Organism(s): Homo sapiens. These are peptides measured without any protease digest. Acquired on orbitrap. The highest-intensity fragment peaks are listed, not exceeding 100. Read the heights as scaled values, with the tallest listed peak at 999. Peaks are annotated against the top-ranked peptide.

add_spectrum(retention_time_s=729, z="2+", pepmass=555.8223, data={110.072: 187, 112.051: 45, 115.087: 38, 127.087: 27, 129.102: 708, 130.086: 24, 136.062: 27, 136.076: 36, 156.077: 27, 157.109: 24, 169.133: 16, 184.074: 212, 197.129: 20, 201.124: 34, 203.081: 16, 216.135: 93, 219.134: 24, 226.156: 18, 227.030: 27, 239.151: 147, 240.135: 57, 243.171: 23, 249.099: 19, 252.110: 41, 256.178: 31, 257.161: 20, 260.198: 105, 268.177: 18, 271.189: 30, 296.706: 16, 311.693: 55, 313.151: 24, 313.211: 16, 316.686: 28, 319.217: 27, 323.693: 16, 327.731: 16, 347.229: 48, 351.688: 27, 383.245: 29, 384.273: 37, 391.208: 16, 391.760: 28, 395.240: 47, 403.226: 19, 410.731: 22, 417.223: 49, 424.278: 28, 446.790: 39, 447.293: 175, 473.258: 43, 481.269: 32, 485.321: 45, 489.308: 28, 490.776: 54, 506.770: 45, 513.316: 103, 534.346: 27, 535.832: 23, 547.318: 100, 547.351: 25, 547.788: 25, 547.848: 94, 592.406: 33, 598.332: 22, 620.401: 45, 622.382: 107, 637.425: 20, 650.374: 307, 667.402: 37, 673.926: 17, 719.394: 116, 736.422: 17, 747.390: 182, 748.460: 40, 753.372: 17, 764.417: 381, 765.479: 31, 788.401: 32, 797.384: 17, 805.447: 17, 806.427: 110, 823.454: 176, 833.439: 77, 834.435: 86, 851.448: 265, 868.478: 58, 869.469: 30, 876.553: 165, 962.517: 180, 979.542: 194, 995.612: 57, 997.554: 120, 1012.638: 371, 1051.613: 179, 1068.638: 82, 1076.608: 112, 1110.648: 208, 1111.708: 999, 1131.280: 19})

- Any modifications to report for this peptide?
  Modifications to report: none.

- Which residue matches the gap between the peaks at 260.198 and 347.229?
  That is a gap of 87.031, so it matches serine (S) (residue mass 87.032).

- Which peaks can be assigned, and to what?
  y(2) +KL	260.198
y(3) +S	347.229
y(5) +HN	598.332
b(2) +VR	256.178
b(3) +K	384.273
b(4) +E	513.316
b(4)++	257.161
b(5) +H	650.374
b(6) +N	764.417
b(7) +S	851.448
b(8) +K	979.542
y(2)-NH3	243.171
b(2)-NH3	239.151
b(5)-H2O++	316.686
b(6)-NH3	747.390
b(7)-H2O	833.439
b(7)-H2O++	417.223
b(8)-NH3	962.517
b(8)-H2O++	481.269
a(4)	485.321
a(5)	622.382
a(6)	736.422
a(7)	823.454
imm. H	110.072

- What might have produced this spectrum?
  VRKEHNSKL
Estimated confidence: 99%

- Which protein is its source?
  DNA-directed RNA polymerase I subunit RPA1 (POLR1A, O95602), residues 215 to 223.

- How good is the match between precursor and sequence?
  m/z (calc) = 555.8225; error = -0.4 ppm.